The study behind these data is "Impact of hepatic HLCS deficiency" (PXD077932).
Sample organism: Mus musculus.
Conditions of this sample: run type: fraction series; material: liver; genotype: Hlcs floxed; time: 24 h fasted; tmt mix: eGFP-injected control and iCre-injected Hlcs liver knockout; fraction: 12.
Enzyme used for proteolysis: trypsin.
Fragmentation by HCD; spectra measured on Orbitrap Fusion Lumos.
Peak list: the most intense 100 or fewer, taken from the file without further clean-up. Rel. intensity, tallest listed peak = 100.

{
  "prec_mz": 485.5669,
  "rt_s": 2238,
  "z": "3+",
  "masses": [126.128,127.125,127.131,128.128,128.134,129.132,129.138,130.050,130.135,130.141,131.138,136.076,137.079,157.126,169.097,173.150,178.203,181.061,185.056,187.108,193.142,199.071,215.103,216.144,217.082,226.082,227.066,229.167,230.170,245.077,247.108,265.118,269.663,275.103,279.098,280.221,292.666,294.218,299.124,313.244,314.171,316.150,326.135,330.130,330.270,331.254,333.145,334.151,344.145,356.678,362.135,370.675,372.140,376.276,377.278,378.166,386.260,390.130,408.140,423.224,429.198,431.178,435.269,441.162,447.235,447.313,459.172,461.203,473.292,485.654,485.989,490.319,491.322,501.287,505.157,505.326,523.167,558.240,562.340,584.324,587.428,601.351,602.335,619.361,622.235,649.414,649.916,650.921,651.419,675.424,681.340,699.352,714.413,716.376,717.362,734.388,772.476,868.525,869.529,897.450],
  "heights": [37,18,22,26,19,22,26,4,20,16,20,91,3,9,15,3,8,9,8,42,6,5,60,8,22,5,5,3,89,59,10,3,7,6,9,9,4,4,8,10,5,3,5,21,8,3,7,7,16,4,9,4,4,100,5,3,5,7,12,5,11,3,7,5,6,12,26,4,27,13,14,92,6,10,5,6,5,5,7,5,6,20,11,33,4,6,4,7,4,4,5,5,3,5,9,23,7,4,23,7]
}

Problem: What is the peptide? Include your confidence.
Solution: VDVDEYDENK[TMT6plex]
P(correct): 99%

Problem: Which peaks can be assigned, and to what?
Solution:
  126.13 reporter ion
  127.13 reporter ion
  127.13 reporter ion
  128.13 reporter ion
  128.13 reporter ion
  129.13 reporter ion
  129.14 reporter ion
  130.14 reporter ion
  130.14 reporter ion
  131.14 reporter ion
  136.08 Y immonium
  137.08 Y immonium+i
  187.11 a2
  215.10 b2
  217.08 internal-DE-CO
  227.07 internal-DE-H2O
  230.17 tag ion
  245.08 internal-DE
  279.10 internal-YD
  314.17 b3
  326.14 internal-VDE-H2O
  330.13 internal-DVD
  344.15 internal-VDE
  376.28 y1
  377.28 y1+i
  390.13 internal-DEY-H2O
  408.14 internal-DEY
  429.20 b4
  459.17 internal-DVDE
  473.29 y2-NH3
  490.32 y2
  491.32 y2+i
  523.17 internal-DEYD
  558.24 b5
  601.35 y3-H2O
  602.34 y3-NH3
  619.36 y3
  716.38 y4-H2O
  717.36 y4-NH3
  734.39 y4
  897.45 y5

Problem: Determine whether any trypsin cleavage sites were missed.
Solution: Count: 0.

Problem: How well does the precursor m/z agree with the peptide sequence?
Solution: Error +0.9 ppm vs. calculated m/z 485.5665.

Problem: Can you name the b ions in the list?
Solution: b2, b3, b4 and b5.

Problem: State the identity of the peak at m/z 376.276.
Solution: m/z 376.276 = y1; the last residue (K), charge 1+.